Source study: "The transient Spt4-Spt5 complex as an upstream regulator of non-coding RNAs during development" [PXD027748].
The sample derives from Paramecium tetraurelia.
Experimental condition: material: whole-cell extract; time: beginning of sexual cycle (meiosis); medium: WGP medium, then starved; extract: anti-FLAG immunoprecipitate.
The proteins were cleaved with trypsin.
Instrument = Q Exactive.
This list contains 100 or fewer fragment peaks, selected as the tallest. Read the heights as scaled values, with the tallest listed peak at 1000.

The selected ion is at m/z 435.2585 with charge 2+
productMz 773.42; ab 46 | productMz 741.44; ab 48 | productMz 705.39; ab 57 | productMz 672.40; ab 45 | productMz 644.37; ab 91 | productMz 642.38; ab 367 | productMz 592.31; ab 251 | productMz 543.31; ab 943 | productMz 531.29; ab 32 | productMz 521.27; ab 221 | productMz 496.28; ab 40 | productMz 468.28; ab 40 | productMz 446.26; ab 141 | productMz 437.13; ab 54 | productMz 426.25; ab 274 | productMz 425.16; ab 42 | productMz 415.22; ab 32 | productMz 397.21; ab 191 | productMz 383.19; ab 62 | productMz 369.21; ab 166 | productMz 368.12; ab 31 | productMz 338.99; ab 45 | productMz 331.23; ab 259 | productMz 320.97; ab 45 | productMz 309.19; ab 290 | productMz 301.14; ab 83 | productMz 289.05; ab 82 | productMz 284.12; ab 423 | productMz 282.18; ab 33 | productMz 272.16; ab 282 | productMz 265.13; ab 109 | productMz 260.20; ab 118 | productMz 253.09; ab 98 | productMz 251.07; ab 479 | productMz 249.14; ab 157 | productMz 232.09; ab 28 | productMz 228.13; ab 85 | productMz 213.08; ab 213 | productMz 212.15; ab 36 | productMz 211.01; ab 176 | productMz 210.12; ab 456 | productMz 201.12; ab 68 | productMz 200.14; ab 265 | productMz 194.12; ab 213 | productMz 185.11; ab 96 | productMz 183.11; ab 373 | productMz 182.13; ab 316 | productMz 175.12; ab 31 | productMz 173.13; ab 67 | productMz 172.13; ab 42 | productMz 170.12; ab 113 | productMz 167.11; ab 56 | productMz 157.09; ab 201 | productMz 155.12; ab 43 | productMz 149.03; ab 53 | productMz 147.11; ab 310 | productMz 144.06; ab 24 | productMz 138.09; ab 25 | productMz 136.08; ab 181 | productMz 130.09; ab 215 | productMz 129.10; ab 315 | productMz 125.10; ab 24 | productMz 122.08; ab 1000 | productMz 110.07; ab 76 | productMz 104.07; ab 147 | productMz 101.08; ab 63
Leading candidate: QVVPDAIK
Confidence in the match: 0.50
Next best: QVVPDALK (confidence 0.50)
I/L variants: identical fragment masses.
Ions assigned, assuming the first: 147.11 is y1, 260.20 is y2, 331.23 is y3, 446.26 is y4, 543.31 is y5, 272.16 is y5 2+, 642.38 is y6, 228.13 is b2, 129.10 is y1-H2O, 130.09 is y1-NH3, 309.19 is b3-H2O, 521.27 is b5-H2O, 592.31 is b6-H2O, 705.39 is b7-H2O, 200.14 is a2, 426.25 is parent-H2O 2+, 284.12 is internal PDA, 383.19 is internal VPDA, 397.21 is internal PDAI